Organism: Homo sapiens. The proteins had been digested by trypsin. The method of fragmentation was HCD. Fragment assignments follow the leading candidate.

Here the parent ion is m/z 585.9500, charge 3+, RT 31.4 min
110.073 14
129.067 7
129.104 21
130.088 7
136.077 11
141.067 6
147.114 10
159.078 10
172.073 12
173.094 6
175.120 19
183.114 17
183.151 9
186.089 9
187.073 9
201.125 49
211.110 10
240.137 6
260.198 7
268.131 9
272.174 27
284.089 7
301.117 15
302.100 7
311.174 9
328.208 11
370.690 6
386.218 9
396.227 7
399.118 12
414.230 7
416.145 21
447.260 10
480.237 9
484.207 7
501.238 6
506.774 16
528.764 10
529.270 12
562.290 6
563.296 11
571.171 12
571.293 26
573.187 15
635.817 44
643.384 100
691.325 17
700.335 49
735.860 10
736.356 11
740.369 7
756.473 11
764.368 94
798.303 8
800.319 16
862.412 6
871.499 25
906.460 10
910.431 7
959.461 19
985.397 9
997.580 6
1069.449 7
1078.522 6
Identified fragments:
- y1 +R, 175.120
- y4 +PGG, 386.218
- y6(2+) +RL, 328.208
- y8(2+) +GD, 414.230
- y10(2+) +AN, 506.774
- y11(2+) +E, 571.293
- y12(2+) +E, 635.817
- y13(2+) +E, 700.335
- y14(2+) +A, 735.860
- y15(2+) +G, 764.368
- y11-18(2+), 562.290
- y13-18(2+), 691.325
- b2-18, 211.110
- b3-18, 268.131
- a2, 201.125
- y14(2+) isotope, 736.356
Peptide call: EVGAEEEANGDRLPGGR
Reliability: 99%
Also possible: none
Elemental formula: C70H114N24O29 | Theoretical neutral mass: 1754.8184 Da | Precursor mass error: +5.6 ppm | Bond coverage: 10 of 16 | From protein: Immunoglobulin superfamily DCC subclass member 4 (IGDCC4, Q8TDY8) | Position in protein: 667-683